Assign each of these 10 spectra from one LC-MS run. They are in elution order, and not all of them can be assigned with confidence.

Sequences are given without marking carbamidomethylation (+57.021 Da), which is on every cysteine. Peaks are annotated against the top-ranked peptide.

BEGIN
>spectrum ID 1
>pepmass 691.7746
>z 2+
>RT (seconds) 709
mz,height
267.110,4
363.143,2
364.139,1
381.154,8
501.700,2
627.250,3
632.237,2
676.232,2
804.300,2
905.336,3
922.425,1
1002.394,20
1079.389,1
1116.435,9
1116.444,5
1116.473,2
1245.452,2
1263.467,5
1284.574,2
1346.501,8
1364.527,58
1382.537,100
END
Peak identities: 676.232 is y4 | 804.300 is y5 +Q | 905.336 is y6 +T | 1002.394 is y7 +P | 501.700 is y7++ | 1116.435 is y8 +N | 627.250 is y9++ +H | 267.110 is b2 +EH | 381.154 is b3 +N | 1079.389 is b8 | 363.143 is b3-H2O | 1382.537 is p
Candidates: {"EHNPTQY(+79.97)EER": "99%"}
Elemental formula: C54H80N17O24P
Share of listed intensity explained: 64%
From protein: Integrin-linked kinase-associated serine/threonine phosphatase 2C (ILKAP, Q9H0C8)
Species: Homo sapiens

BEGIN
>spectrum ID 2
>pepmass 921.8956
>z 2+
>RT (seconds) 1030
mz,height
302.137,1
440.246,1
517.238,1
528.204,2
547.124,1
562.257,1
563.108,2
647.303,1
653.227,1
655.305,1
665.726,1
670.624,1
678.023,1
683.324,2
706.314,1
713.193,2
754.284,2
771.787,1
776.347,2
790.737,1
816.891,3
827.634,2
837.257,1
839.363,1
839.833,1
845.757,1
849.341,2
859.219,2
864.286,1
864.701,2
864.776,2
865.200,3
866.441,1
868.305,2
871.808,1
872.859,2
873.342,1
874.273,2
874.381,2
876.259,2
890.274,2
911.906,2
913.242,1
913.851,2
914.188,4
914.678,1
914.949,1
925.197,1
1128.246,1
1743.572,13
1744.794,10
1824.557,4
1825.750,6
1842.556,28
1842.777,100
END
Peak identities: 776.347 is y6 | 653.227 is b5 | 839.833 is b14-H2O++ | 1842.777 is p
Candidates: {"NKS(+79.97)NESVDIQDQEEK": "50%", "NKSNES(+79.97)VDIQDQEEK": "10%"}

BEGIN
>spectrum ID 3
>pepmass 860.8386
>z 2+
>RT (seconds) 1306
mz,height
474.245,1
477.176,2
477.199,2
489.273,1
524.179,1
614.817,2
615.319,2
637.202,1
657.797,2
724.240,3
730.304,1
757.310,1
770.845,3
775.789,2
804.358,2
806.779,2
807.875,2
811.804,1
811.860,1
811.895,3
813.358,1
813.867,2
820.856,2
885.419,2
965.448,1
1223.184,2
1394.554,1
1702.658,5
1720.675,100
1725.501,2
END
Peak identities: 477.176 is y3 +Y(+79.97)SK | 637.202 is y4 +C | 724.240 is y5 +S | 775.789 is y12++ | 811.860 is p-H3PO4++ | 1720.675 is p
Candidates: {"LGSDMDHLQSCY(+79.97)SK": "65%", "LGSDMDHLQSCYS(+79.97)K": "20%"}
From protein: Afadin- and alpha-actinin-binding protein (SSX2IP, Q9Y2D8)
Species: Homo sapiens

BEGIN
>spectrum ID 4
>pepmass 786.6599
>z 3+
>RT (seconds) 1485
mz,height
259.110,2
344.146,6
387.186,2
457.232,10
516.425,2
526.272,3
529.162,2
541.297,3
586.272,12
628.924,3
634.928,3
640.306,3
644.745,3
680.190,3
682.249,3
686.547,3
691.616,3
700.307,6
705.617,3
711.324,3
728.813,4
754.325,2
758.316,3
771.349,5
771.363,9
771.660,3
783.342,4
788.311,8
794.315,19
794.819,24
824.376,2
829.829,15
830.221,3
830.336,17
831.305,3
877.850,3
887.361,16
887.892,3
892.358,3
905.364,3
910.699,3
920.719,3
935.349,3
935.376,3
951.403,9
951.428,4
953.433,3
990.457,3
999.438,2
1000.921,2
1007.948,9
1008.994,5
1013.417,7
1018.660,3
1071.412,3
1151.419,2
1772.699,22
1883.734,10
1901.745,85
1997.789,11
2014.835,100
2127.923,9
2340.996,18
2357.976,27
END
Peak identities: 1151.419 is y9 | 644.745 is y10++ +H | 794.315 is y13++ +PTT | 829.829 is y14++ +A | 1772.699 is y15 +N | 1901.745 is y16 +E | 2014.835 is y17 +I | 2127.923 is y18 +I | 344.146 is b3 +DDI | 457.232 is b4 +I | 586.272 is b5 +E | 700.307 is b6 +N | 771.349 is b7 +A | 905.364 is b15++ | 387.186 is y3-H2O | 877.850 is y15-H2O++ | 1883.734 is y16-H2O | 1997.789 is y17-NH3 | 754.325 is b7-NH3 | 951.428 is b9-H2O | 2357.976 is p | 794.819 is y13++ 13C | 830.336 is y14++ 13C
Candidates: {"DDIIENAPTTHTEEY(+79.97)SGEEK": "90%"}
Elemental formula: C95H145N24O44P
Share of listed intensity explained: 70%
From protein: Protein arginine N-methyltransferase 5 (PRMT5, O14744)
Species: Homo sapiens

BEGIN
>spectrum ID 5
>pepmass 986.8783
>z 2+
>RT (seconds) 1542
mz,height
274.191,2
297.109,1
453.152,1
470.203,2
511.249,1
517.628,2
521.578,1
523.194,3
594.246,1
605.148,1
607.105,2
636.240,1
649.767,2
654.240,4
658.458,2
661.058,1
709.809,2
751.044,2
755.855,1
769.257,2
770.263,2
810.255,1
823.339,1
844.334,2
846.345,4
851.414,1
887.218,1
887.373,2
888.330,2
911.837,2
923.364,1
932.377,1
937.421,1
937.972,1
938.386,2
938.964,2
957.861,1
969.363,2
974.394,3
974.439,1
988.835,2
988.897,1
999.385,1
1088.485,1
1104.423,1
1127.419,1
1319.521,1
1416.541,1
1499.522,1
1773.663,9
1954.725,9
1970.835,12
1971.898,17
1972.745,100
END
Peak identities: 274.191 is y2 +VR | 846.345 is y6 | 974.394 is y7 +Q | 1319.521 is y10 +DTE | 1773.663 is y13 +CYM | 523.194 is b4 | 654.240 is b5 +M | 769.257 is b6 +D | 1127.419 is b9 +TEQ | 1972.745 is p
Candidates: {"AQCYMDTEQY(+79.97)EEAVR": "90%"}
Elemental formula: C78H118N21O33PS2
Share of listed intensity explained: 56%
From protein: DnaJ homolog subfamily C member 7 (DNAJC7, Q99615)
Species: Homo sapiens

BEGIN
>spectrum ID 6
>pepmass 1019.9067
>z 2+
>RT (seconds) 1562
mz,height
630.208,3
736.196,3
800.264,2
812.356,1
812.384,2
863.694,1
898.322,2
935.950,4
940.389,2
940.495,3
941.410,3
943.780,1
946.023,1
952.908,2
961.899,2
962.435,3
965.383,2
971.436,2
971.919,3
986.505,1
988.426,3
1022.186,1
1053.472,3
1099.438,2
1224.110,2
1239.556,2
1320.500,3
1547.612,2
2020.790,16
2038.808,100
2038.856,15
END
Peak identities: 940.389 is y7 | 1053.472 is y8 +L | 1239.556 is y10 +GE | 800.264 is b7 | 1547.612 is y13-NH3 | 2038.808 is p
Candidates: {"CQSVS(+79.97)SAGELETENYER": "25%", "CQSVSS(+79.97)AGELETENYER": "20%", "CQS(+79.97)VSSAGELETENYER": "15%"}

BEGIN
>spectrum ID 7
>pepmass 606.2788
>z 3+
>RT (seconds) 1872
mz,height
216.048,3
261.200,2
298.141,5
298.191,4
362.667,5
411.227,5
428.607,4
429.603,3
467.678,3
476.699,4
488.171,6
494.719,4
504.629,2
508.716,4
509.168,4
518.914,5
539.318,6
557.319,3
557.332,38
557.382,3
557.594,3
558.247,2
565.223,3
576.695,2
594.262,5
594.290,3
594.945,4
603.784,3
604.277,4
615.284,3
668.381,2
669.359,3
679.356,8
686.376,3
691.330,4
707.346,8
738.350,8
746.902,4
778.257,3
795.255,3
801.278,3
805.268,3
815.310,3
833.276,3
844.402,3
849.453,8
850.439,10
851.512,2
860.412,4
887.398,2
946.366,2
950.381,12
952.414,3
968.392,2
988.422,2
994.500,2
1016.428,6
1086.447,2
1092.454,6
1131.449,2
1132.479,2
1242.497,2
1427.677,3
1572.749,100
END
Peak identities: 557.332 is y5 | 686.376 is y6 +E | 1092.454 is y8 +Y(+79.97)Y | 738.350 is y11++ +NRL | 1572.749 is y12 +P | 844.402 is y13++ +D | 968.392 is b7 | 1131.449 is b8 +Y | 539.318 is y5-H2O | 594.262 is b5-H2O | 707.346 is b6-H2O | 950.381 is b7-H2O | 1242.497 is b9-H2O | 298.141 is EPA internal | 411.227 is PAEL internal
Candidates: {"EDPNRLY(+79.97)YEPAELK": "99%"}
Elemental formula: C78H118N19O29P
Share of listed intensity explained: 54%
From protein: Phosphorylase b kinase regulatory subunit alpha, skeletal muscle isoform (PHKA1, P46020)
Species: Homo sapiens

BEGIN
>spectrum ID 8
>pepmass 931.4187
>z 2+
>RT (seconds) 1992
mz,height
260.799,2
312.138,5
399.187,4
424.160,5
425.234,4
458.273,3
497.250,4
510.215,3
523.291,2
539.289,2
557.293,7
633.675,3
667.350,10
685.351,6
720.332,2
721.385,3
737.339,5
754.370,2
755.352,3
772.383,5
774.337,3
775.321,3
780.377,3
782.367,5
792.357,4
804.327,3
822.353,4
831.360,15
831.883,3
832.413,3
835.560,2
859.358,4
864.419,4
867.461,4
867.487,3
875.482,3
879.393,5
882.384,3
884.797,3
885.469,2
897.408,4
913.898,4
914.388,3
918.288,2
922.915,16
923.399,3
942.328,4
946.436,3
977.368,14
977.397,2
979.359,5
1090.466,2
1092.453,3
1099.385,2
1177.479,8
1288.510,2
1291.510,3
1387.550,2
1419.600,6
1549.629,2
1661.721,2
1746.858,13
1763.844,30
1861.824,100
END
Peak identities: 977.368 is y8 | 1090.466 is y9 +L | 1177.479 is y10 +S | 1419.600 is y12 +NQ | 1661.721 is y14 +LE | 831.360 is y14++ | 557.293 is b5 | 685.351 is b6 +Q | 772.383 is b7 +S | 885.469 is b8 +L | 792.357 is y7-H3PO4 | 879.393 is y8-H3PO4 | 1288.510 is y11-NH3 | 782.367 is y14-H3PO4++ | 822.353 is y14-H2O++ | 425.234 is b4-H2O | 539.289 is b5-H2O | 667.350 is b6-H2O | 754.370 is b7-H2O | 755.352 is b7-NH3 | 867.461 is b8-H2O | 922.915 is p-NH3++ | 1861.824 is p
Candidates: {"SLLENQSLSSSCES(+79.97)LK": "30%", "SLLENQSLSSS(+79.97)CESLK": "30%", "SLLENQSLSS(+79.97)SCESLK": "25%", "SLLENQSLS(+79.97)SSCESLK": "5%"}
From protein: Golgin subfamily B member 1 (GOLGB1, Q14789)
Species: Homo sapiens

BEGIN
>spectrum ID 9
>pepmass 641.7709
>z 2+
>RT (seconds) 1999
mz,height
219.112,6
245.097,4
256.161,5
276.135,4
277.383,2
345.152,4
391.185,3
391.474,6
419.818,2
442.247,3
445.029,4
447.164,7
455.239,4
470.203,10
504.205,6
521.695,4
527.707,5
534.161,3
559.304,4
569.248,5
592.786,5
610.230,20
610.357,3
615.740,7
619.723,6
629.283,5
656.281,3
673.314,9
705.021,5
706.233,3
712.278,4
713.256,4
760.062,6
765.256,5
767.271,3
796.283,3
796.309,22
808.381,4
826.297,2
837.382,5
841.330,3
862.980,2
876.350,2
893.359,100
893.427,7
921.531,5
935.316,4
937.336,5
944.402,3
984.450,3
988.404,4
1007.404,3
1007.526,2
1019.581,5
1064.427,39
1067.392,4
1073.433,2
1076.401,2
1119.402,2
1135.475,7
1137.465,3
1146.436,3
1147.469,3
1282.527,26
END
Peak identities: 447.164 is y3 +Y(+79.97)GK | 610.230 is y4 +Y | 796.309 is y5 +W | 893.359 is y6 +P | 1007.404 is y7 +N | 504.205 is y7++ | 1064.427 is y8 +G | 1135.475 is y9 +A | 219.112 is b2 +FA | 276.135 is b3 +G | 673.314 is b6 +NPW | 470.203 is b5-NH3 | 656.281 is b6-NH3 | 1119.402 is b9-NH3 | 592.786 is p-H3PO4++ | 1282.527 is p
Candidates: {"FAGNPWYY(+79.97)GK": "98%"}
Elemental formula: C60H76N13O17P
Share of listed intensity explained: 59%
From protein: SH2/SH3 adapter protein NCK1 (NCK1, P16333)
Species: Homo sapiens

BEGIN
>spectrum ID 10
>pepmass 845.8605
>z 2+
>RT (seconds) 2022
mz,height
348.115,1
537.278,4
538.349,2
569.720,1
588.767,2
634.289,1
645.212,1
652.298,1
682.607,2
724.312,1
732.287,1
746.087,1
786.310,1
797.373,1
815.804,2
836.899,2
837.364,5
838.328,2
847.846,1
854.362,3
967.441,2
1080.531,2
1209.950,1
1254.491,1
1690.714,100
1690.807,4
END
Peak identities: 537.278 is y4 | 652.298 is y5 +D | 854.362 is y7 +SD | 967.441 is y8 +L | 1080.531 is y9 +L | 837.364 is b6 | 634.289 is y5-H2O | 1690.714 is p
Candidates: {"HY(+79.97)TELLSDDFTNR": "75%", "HYT(+79.97)ELLSDDFTNR": "15%"}
From protein: Chromosome transmission fidelity protein 18 homolog (CHTF18, Q8WVB6)
Species: Homo sapiens

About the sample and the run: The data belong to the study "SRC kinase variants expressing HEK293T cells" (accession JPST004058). The sample was taken from Homo sapiens. Conditions of this sample: strain: HEK293T; material: cell lysate; extract: TiO2 phosphopeptide enrichment. The enzyme used for digestion was trypsin.